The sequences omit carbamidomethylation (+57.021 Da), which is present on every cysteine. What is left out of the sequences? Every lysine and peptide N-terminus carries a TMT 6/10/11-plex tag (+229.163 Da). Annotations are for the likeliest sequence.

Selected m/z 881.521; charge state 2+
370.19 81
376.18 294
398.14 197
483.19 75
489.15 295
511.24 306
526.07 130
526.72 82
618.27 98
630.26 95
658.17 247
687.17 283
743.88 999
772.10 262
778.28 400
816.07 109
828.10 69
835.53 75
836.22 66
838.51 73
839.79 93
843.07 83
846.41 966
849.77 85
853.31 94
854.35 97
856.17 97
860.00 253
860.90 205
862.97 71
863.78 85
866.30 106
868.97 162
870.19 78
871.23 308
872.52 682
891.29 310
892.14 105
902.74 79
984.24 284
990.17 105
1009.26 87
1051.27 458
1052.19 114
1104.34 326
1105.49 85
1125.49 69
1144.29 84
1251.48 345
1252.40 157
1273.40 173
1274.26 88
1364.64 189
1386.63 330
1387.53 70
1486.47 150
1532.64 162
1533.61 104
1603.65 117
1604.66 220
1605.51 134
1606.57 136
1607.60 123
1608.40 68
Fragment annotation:
mz,ion
376.18,y1
489.15,y2
618.27,y3
778.28,y4
891.29,y5
990.17,y6
1104.34,y7
1251.48,y8
1364.64,y9
398.14,b2
511.24,b3
658.17,b4
772.10,b5
871.23,b6
984.24,b7
1144.29,b8
1273.40,b9
1386.63,b10
853.31,b6-H2O
854.35,b6-NH3
370.19,a2
483.19,a3
630.26,a4
872.52,p-H2O^2+
892.14,y5 M+1
1105.49,y7 M+1
1252.40,y8 M+1
1274.26,b9 M+1
1387.53,b10 M+1
ID: PALFNVLCEIK - almost certain
Formula: C76[13C]8H138N16[15N]2O20S
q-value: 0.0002
Protein: Pre-B-cell leukemia transcription factor 1 (Pbx1, P41778)
Residues: 75-85
Organism: Mus musculus
Observed mass: 1761.027 Da

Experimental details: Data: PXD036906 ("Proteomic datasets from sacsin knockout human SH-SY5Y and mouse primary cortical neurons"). The sample originates from Mus musculus. Proteins were proteolysed with trypsin. Peptide fragmentation: CID. Low-resolution MS/MS; allow 0.5 m/z on fragment masses.